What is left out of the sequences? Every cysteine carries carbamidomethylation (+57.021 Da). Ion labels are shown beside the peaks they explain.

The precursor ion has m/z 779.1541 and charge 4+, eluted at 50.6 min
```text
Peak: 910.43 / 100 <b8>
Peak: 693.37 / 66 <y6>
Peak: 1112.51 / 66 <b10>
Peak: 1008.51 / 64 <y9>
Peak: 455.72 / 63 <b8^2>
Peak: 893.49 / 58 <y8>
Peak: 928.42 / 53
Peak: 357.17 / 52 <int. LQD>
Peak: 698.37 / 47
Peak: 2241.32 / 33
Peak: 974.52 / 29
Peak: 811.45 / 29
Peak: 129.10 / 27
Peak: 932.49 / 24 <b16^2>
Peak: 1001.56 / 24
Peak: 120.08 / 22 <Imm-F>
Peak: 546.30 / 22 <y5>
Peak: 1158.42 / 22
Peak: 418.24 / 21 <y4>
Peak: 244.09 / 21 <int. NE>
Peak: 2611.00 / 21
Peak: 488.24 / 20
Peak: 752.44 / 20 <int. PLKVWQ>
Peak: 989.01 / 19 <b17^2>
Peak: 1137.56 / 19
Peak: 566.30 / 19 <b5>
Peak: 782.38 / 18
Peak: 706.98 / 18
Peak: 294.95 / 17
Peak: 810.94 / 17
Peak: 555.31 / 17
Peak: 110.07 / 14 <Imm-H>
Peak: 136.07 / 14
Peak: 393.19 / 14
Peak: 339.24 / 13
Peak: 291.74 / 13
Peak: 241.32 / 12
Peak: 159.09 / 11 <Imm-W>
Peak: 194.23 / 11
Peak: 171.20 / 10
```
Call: HLVESTNEMAPLKVWQLQDLSFQTAAR isolated at M+1 (0.85)
Calculated monoisotopic mass: 3111.5812 Da; Matched intensity: 57%; Backbone bonds with an ion: 10 of 26; Protein match: UDP-glucose:glycoprotein glucosyltransferase 1 (UGGT1, Q9NYU2); Residues: 307-333; Protein's organism: Homo sapiens; Order not fixed by the main ion series: H1-S5, T6-E8, M9-A10, P11-Q16, L20-S21, T24-R27

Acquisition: The specimen is from Homo sapiens. The proteins underwent trypsin digestion. The method of fragmentation was HCD.